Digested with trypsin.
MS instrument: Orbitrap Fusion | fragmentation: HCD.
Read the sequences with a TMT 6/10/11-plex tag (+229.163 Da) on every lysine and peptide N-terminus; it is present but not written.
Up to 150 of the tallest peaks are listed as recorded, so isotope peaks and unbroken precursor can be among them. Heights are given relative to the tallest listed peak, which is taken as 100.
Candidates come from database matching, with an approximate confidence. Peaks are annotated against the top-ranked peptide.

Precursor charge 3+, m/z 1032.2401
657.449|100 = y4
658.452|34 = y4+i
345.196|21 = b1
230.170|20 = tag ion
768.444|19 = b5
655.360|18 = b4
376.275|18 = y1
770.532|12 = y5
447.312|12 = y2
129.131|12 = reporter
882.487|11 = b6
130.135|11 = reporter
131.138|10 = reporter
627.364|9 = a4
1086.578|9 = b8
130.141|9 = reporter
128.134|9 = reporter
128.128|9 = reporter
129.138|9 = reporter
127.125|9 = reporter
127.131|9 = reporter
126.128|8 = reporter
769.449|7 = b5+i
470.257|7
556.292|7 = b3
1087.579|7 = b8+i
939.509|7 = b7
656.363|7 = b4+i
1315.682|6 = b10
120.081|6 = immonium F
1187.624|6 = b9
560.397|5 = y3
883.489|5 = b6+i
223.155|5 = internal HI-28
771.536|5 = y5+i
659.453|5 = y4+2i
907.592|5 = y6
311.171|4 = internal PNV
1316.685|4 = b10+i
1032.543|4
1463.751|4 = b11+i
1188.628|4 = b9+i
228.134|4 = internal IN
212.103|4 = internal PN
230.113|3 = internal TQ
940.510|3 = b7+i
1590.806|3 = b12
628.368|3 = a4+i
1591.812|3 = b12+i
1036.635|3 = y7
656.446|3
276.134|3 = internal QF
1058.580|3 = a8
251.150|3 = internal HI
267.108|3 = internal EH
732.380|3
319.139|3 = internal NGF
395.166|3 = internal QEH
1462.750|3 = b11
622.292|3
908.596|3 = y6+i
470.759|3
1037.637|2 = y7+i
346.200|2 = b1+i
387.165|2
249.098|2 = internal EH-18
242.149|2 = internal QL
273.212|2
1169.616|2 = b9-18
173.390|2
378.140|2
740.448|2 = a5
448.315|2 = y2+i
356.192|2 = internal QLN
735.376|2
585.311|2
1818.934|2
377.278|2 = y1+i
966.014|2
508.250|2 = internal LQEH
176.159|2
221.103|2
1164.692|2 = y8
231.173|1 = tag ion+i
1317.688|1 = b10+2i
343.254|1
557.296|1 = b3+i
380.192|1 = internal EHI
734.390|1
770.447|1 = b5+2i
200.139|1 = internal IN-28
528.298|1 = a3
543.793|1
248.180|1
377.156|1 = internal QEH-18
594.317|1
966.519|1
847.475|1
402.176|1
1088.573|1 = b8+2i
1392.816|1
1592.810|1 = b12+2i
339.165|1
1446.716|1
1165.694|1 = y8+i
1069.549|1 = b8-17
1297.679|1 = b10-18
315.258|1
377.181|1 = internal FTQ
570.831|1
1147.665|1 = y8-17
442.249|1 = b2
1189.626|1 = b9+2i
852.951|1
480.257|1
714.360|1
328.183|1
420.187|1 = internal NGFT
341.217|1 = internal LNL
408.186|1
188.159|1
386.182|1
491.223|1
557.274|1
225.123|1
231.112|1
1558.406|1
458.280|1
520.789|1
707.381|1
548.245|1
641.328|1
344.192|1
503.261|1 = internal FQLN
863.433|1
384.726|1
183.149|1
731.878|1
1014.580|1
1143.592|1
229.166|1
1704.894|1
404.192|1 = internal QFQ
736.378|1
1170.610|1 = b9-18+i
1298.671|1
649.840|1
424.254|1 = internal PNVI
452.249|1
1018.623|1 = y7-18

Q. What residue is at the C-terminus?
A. K (lysine).

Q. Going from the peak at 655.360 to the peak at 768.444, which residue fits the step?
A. The gap amounts to 113.084; the matching residue is leucine or isoleucine (L/I) at residue mass 113.084.

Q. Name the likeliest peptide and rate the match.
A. DPNVINGFTQFQLNLQEHIPLAK
ID confidence: very strong, 99%
Alternative assignments: none in contention

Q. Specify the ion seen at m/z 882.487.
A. Ion: b6. m/z: 882.487. Corresponds to the first 6 residues (DPNVIN), charge 1+.

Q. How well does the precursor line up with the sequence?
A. Theoretical m/z 1032.2412; mass error -1.0 ppm.